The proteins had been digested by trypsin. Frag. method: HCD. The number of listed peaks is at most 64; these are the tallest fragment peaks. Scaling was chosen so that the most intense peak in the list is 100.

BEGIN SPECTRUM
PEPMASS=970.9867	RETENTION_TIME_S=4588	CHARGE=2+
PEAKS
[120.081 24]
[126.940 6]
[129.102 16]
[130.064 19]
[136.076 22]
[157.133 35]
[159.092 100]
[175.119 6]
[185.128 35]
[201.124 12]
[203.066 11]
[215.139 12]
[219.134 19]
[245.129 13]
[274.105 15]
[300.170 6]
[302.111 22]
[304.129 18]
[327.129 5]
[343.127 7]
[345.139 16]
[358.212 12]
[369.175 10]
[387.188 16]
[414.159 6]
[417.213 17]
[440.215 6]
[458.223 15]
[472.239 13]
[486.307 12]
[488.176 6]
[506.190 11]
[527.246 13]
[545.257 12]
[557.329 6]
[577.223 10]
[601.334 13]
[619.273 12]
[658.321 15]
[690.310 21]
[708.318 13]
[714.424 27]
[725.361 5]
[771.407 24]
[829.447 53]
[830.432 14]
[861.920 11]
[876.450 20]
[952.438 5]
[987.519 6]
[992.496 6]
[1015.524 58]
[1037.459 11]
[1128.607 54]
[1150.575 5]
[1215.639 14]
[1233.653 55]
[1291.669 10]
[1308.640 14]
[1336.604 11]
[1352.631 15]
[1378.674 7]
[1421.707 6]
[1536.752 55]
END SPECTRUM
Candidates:
1. ALSDASYPFIKDIDWLS 99%
PTMs: none
Formula: C91H133N19O28
Precursor error: +1.1 ppm
Matched intensity: 57%
Peptide ends: one end was not made by the enzyme
Residues the ladder does not order: A1-L2, S3-D4, P8-F9, K11-D12, L16-S17
Assignments: [(219.13, "y2"), (876.45, "y7"), (1233.65, "y10"), (185.13, "b2"), (387.19, "b4"), (458.22, "b5"), (545.26, "b6"), (708.32, "b7"), (952.44, "b9"), (1308.64, "b12"), (1421.71, "b13"), (1536.75, "b14"), (861.92, "b15(2+)"), (201.12, "y2-H2O"), (1215.64, "y10-H2O"), (369.18, "b4-H2O"), (440.22, "b5-H2O"), (527.25, "b6-H2O"), (690.31, "b7-H2O"), (157.13, "a2"), (203.07, "internal SD"), (245.13, "internal PF"), (274.11, "internal SDA"), (300.17, "internal WL"), (302.11, "internal DW"), (358.21, "internal PFI"), (472.24, "internal KDID"), (486.31, "internal PFIK"), (601.33, "internal PFIKD"), (120.08, "immonium F"), (136.08, "immonium Y"), (159.09, "immonium W")]